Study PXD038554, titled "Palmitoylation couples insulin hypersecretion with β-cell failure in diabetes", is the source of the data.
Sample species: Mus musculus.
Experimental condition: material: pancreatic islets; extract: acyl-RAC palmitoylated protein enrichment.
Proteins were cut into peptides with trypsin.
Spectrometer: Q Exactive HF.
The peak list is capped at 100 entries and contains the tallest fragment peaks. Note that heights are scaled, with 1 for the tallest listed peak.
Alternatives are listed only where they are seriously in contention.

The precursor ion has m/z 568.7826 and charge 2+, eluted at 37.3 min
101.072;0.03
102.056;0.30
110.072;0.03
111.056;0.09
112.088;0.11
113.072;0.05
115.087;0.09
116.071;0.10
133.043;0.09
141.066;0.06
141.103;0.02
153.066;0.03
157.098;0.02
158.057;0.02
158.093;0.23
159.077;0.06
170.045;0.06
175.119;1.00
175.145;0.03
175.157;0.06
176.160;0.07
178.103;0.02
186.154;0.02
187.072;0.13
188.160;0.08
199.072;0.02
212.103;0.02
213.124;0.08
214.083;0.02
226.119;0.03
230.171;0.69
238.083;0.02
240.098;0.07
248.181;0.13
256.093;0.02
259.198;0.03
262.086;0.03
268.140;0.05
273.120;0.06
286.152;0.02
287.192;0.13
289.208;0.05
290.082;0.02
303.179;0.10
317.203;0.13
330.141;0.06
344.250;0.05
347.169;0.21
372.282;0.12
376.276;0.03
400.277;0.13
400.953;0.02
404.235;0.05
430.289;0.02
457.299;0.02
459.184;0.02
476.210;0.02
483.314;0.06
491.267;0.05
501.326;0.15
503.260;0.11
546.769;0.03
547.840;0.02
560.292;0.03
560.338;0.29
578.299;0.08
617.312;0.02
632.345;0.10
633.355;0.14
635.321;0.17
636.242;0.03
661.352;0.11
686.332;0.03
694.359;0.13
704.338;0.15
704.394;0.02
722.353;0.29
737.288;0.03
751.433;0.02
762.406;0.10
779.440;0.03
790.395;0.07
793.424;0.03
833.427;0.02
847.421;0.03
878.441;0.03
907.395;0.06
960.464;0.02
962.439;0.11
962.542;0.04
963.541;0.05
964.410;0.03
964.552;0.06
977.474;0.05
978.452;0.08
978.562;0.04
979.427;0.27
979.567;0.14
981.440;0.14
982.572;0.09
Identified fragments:
175.119: y(1)
347.169: y(3)
476.210: y(4)
636.242: y(5)
737.288: y(6)
287.192: b(1)
400.277: b(2)
501.326: b(3)
661.352: b(4)
790.395: b(5)
847.421: b(6)
962.439: b(7)
158.093: y(1)-NH3
273.120: y(2)-NH3
330.141: y(3)-NH3
459.184: y(4)-NH3
483.314: b(3)-H2O
259.198: a(1)
372.282: a(2)
762.406: a(5)
102.056: imm(E)
112.088: imm(R-NH3)
133.043: imm(C(cam))
230.171: whole tag
Peptide: (tmt)-GLTC(cam)EGDR [confident]
Molecular formula: C42[13C]4H78N13[15N]O17S | Monoisotopic mass: 1135.5495 Da | Bond coverage: 7 of 7 | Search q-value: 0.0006 | Taxon: Mus musculus | Stretches of unproven order: none